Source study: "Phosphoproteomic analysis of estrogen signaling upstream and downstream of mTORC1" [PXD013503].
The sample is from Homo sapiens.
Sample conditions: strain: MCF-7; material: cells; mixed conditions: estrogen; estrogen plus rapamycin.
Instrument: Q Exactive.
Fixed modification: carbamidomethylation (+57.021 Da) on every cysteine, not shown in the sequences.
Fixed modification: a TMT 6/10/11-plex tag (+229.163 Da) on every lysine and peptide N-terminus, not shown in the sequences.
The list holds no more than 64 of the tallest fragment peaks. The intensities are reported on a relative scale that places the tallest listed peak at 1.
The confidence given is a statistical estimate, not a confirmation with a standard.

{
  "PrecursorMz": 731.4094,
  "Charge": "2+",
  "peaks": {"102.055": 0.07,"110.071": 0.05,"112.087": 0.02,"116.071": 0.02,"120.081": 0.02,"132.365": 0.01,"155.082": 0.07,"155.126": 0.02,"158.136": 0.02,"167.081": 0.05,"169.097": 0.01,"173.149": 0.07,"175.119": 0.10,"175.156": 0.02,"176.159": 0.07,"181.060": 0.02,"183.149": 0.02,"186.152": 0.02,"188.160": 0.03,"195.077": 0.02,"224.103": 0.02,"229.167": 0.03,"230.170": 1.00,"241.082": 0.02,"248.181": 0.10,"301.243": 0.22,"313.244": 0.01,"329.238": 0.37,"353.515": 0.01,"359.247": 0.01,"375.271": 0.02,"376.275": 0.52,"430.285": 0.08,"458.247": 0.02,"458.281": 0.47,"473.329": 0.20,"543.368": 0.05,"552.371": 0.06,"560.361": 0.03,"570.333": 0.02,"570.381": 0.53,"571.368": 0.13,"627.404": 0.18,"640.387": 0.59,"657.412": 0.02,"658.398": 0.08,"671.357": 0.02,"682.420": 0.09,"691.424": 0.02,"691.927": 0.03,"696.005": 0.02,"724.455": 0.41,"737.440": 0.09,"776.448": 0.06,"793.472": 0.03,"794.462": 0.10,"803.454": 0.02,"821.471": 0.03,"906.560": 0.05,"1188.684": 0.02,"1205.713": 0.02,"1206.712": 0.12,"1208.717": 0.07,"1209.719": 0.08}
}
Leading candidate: VELS[Phospho]PGPPK
Estimated probability: 0.99
Mass error: -0.2 ppm
Share of listed intensity explained: 78%
Bond coverage: 8 of 8
Protein: Pseudouridylate synthase RPUSD2 (RPUSD2, Q8IZ73)
Protein positions: 65-73
Species: Homo sapiens
Ion assignments: 376.275 [y1] | 473.329 [y2] | 570.381 [y3] | 627.404 [y4] | 724.455 [y5] | 329.238 [b1] | 458.281 [b2] | 571.368 [b3] | 359.247 [y1-NH3] | 552.371 [y3-H2O] | 793.472 [y6-H3PO4] | 906.560 [y7-H3PO4] | 640.387 [b4-H3PO4] | 737.440 [b5-H3PO4] | 794.462 [b6-H3PO4] | 301.243 [a1] | 430.285 [a2] | 543.368 [a3] | 682.420 [p-H3PO4++] | 155.082 [internal PG] | 102.055 [Imm-E] | 230.170 [tag ion]